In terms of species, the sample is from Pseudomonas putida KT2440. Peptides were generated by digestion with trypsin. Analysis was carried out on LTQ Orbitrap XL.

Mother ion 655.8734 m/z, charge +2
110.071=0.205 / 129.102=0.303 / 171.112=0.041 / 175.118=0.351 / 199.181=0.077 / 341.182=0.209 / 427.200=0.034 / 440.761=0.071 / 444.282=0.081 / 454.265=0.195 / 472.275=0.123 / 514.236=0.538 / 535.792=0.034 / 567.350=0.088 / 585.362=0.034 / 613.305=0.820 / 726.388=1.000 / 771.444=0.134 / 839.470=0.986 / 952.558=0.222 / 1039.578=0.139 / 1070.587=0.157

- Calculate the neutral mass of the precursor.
  Using (m/z − 1.00728) × 2, the mass is 1309.732 Da.

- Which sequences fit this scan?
  LGTSLLIVSHDR
Estimated probability: 99%
Alternatives: none

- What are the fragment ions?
  110.071 (Imm-H); 171.112 (b2+); 175.118 (y1+); 341.182 (b4-H2O+); 427.200 (y3+); 444.282 (a5+); 454.265 (b5-H2O+); 472.275 (b5+); 514.236 (y4+); 567.350 (b6-H2O+); 585.362 (b6+); 613.305 (y5+); 726.388 (y6+); 839.470 (y7+); 952.558 (y8+); 1039.578 (y9+)

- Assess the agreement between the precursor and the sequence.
  Calculation gives m/z 655.8750, hence an error of -2.4 ppm.

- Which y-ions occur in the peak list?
  y1, y3, y4, y5, y6, y7, y8 and y9.

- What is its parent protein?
  Lipopolysaccharide ABC export system, ATP-binding protein (PP_1779, Q88LZ7), residues 193 to 204.